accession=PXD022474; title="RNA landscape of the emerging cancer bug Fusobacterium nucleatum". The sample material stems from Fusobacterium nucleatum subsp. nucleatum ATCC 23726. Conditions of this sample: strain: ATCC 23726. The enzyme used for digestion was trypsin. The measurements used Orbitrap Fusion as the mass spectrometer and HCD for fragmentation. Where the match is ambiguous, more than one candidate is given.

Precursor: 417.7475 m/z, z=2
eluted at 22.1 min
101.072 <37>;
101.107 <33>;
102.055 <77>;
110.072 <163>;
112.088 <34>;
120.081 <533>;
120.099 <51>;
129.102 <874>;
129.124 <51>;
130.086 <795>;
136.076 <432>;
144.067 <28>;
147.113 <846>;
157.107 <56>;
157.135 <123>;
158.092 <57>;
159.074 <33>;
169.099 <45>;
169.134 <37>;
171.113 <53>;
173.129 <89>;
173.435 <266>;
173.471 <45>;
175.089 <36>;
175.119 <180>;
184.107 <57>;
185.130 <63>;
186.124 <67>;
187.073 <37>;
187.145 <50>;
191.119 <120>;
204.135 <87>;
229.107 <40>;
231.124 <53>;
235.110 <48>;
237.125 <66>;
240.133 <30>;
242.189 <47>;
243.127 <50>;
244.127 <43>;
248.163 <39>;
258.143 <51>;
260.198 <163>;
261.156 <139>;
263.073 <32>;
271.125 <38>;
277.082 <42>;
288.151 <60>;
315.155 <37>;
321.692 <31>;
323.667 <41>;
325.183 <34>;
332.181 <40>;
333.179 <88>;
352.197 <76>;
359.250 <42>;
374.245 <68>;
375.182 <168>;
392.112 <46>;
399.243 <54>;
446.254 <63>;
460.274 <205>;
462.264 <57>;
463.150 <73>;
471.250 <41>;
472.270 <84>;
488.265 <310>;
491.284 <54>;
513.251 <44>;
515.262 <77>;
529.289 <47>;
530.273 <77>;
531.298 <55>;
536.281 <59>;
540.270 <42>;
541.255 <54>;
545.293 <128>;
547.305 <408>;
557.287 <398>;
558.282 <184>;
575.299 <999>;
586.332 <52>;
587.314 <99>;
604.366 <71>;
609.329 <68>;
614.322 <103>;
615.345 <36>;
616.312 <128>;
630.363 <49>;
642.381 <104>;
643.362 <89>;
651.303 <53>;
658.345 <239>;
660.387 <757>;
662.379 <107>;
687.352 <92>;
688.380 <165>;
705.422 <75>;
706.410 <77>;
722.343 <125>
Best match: RMSLSIK, highly likely
Modifications: none | Mass error: +1.4 ppm | Matched intensity: 48% | Bond coverage: 5 of 6 | Order taken from the database: R1-M2
What each peak is:
ion	m/z
Imm-K	101.107
Imm-R-NH3	112.088
y1-H2O	129.102
y1-NH3	130.086
y1	147.113
y2-H2O	242.189
y2	260.198
b2-NH3	271.125
b2	288.151
b3	375.182
a4	460.274
b4	488.265
a5	547.305
b5-H2O	557.287
b5	575.299
y6-H2O	660.387
b6	688.380